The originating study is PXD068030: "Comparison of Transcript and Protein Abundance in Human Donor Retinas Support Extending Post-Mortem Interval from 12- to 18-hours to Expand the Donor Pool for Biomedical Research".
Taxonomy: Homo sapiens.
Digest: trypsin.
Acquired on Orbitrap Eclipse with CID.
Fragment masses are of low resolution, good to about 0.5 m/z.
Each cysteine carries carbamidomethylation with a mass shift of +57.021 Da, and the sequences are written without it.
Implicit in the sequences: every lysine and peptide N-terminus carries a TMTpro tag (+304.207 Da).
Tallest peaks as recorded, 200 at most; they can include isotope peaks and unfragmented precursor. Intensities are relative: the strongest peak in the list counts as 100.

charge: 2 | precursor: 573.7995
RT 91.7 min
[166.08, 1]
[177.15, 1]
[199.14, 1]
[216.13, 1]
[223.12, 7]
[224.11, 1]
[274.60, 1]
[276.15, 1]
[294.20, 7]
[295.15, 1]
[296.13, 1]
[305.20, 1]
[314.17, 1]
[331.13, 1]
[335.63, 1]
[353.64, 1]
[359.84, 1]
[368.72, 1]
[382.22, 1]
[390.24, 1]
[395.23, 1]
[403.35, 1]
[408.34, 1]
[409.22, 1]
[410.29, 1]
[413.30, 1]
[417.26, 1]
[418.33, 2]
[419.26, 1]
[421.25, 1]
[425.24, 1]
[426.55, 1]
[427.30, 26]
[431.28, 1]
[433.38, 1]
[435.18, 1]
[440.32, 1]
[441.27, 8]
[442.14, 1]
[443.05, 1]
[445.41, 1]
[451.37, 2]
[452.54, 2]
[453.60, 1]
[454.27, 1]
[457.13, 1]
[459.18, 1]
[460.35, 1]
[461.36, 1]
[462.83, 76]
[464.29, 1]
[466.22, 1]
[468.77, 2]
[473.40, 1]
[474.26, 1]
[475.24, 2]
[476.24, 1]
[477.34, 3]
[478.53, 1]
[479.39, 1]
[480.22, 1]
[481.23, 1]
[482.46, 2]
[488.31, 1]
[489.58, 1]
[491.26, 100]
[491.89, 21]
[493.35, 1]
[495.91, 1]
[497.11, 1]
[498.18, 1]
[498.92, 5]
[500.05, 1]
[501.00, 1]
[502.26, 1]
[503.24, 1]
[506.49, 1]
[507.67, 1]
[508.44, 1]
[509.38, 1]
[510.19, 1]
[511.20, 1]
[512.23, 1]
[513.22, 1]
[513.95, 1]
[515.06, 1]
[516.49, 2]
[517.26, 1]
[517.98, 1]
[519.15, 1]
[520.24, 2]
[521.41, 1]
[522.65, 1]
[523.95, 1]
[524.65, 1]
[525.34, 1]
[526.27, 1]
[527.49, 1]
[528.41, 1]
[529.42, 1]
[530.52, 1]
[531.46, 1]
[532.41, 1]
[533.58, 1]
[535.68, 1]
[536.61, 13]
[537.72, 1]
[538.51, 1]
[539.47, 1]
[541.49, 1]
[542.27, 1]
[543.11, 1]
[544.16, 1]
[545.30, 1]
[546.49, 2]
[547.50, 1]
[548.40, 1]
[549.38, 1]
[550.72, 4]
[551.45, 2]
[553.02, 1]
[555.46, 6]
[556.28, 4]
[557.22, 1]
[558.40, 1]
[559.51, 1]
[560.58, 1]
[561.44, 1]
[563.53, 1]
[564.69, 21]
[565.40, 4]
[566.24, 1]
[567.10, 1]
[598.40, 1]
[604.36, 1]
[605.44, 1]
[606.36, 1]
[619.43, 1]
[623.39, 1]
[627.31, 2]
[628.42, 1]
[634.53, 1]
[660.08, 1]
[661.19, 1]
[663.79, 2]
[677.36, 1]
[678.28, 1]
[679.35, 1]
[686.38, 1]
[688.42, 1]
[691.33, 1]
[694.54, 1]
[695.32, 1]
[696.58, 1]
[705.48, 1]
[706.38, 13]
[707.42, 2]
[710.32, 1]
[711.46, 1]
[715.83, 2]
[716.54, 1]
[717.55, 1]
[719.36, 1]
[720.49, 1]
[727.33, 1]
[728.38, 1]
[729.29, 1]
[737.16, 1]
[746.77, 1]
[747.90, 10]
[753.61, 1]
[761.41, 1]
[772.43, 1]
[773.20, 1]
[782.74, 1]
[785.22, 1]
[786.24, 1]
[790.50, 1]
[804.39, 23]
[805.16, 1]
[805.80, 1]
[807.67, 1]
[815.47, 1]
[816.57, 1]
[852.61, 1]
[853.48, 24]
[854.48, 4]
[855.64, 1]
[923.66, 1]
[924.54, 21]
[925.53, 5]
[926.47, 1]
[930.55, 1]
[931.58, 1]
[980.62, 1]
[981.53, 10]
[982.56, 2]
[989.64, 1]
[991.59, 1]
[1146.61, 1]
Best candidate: GGTWFAGF
Confidence: 99%
Modified residues: only the fixed ones
Cleavages seen: 4 of 7
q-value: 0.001
Protein: NADH dehydrogenase [ubiquinone] flavoprotein 1, mitochondrial (NDUFV1, P49821)
Position in protein: 258-265
Protein's organism: Homo sapiens
Precursor neutral mass: 1145.584 Da
Peptide ends: one end was not made by the enzyme
Order not fixed by the main ion series: G1-W4
Matched peaks:
ion	m/z
b5	853.48
precursor-18^2	564.69
b6	924.54
b4	706.38
b7	981.53
y4	441.27
y3	294.20
y2	223.12
b6 isotope	925.53
b5 isotope	854.48
b7 isotope	982.56
b4 isotope	707.42
y4 isotope	442.14